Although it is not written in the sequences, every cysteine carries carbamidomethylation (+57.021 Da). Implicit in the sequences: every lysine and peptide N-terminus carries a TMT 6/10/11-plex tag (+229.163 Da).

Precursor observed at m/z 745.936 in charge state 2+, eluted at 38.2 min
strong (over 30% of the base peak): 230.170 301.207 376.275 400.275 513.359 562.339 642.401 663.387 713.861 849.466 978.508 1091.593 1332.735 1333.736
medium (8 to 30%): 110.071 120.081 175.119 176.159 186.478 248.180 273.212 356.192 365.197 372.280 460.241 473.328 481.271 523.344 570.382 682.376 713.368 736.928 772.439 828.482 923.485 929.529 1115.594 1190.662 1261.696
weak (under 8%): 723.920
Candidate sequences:
1. AVIEWTGEK 99%
Modifications: only the fixed ones
Molecular formula: C63[13C]8H113N13[15N]2O19
Explained intensity: 68%
Bonds covered: 7 of 8
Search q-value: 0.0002
Protein: Formate dehydrogenase-N subunit alpha (fdnG, A0ABX6NIA5)
Species: Oceanidesulfovibrio marinus
Residues the ladder does not order: G7-E8
Labelled peaks: 230.17 [whole tag]; 273.21 [a1]; 301.21 [b1]; 372.28 [a2]; 376.28 [y1]; 400.28 [b2]; 513.36 [b3]; 562.34 [y3]; 642.40 [b4]; 663.39 [y4]; 736.93 [precursor-H2O^2+]; 828.48 [b5]; 849.47 [y5]; 929.53 [b6]; 978.51 [y6]; 1091.59 [y7]; 1115.59 [b8]; 1190.66 [y8]

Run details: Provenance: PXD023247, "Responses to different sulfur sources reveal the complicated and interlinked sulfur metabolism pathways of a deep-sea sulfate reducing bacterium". The analysed material came from Oceanidesulfovibrio marinus. The proteins had been digested by trypsin. Which instrument and fragmentation? Q Exactive Plus and HCD.